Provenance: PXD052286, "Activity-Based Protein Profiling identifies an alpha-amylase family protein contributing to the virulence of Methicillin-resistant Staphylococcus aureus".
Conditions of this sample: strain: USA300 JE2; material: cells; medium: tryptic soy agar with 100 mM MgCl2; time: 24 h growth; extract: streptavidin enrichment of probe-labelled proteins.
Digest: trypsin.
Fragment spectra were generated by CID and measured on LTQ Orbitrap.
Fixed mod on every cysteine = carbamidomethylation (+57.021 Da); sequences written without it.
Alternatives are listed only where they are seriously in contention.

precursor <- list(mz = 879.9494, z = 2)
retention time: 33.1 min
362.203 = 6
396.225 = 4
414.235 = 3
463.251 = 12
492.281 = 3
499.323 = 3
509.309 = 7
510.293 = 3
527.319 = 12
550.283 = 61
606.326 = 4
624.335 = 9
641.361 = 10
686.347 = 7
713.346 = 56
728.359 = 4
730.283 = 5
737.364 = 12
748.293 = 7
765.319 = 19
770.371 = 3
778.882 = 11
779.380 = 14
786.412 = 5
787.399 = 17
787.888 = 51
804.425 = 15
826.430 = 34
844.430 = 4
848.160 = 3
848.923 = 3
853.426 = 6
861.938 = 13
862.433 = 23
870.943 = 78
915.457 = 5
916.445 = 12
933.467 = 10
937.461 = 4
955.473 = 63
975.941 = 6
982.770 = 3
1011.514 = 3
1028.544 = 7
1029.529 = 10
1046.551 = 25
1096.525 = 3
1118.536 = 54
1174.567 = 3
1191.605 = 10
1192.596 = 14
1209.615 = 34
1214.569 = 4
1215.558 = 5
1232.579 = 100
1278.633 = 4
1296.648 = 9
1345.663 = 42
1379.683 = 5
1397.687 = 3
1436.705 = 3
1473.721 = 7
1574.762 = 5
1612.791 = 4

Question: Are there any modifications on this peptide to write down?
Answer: None to report.

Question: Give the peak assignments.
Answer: 362.203 (y4), 396.225 (b4-H2O), 414.235 (b4), 463.251 (y5), 499.323 (a5), 509.309 (b5-H2O), 510.293 (b5-NH3), 527.319 (b5), 550.283 (y6), 624.335 (b6-NH3), 641.361 (b6), 713.346 (y7), 728.359 (y13-H2O²⁺), 737.364 (y13²⁺), 778.882 (y14-H2O²⁺), 779.380 (y14-NH3²⁺), 786.412 (b7-H2O), 787.399 (b7-NH3), 787.888 (y14²⁺), 804.425 (b7), 826.430 (y8), 844.430 (y15²⁺), 870.943 (prec-H2O²⁺), 915.457 (b8-H2O), 916.445 (b8-NH3), 933.467 (b8), 937.461 (y9-H2O), 955.473 (y9), 1028.544 (b9-H2O), 1029.529 (b9-NH3), 1046.551 (b9), 1118.536 (y10), 1191.605 (b10-H2O), 1192.596 (b10-NH3), 1209.615 (b10), 1214.569 (y11-H2O), 1215.558 (y11-NH3), 1232.579 (y11), 1278.633 (b11-H2O), 1296.648 (b11), 1345.663 (y12), 1379.683 (b12-H2O), 1397.687 (b12), 1436.705 (b13-H2O), 1473.721 (y13), 1574.762 (y14), 1612.791 (b15)

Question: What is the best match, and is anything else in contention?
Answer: ALTQLNYELYSTGGTK
Confidence: 99%

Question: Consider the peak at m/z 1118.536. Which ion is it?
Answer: The ion y10 gives the peak at m/z 1118.536; it corresponds to the last 10 residues (YELYSTGGTK), charge 1+.

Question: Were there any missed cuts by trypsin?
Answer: Missed cleavages: none.

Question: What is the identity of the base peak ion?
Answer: m/z 1232.579 corresponds to y11, i.e. the last 11 residues (NYELYSTGGTK), charge 1+.

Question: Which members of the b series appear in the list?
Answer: b4, b5, b6, b7, b8, b9, b10, b11, b12 and b15.